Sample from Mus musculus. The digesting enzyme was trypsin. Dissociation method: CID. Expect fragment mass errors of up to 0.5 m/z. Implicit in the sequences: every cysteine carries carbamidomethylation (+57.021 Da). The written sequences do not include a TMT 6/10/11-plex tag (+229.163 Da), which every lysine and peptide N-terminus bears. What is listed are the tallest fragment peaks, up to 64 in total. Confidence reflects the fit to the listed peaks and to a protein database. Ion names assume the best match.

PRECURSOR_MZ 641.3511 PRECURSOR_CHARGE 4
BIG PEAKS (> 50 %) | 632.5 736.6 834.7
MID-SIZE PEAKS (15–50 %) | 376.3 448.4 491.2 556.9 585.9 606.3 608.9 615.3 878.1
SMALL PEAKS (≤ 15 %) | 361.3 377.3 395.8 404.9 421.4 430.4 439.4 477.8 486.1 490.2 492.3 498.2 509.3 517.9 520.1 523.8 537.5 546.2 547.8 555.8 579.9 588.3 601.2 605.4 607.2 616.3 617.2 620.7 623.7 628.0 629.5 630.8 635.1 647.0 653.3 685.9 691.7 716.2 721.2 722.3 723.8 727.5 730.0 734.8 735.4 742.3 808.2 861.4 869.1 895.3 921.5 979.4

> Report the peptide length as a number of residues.
19 residues long.

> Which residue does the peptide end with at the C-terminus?
That is lysine (K).

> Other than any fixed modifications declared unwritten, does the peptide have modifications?
No, nothing to report.

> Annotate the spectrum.
y1 (376.3); y2 (491.2); y3 (606.3); y4 (721.2); y5 (808.2); y5++ (404.9); y6 (895.3); y6++ (448.4); y13++ (861.4); b5 (742.3); b8++ (555.8); b10++ (685.9); b11++ (736.6); b13++ (834.7); b14++ (878.1); b15++ (921.5); y1 isotope (377.3); y2 isotope (492.3); y3 isotope (607.2); y4 isotope (722.3)

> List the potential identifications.
* IDGNLVIRPYTPVSSDDDK 0.99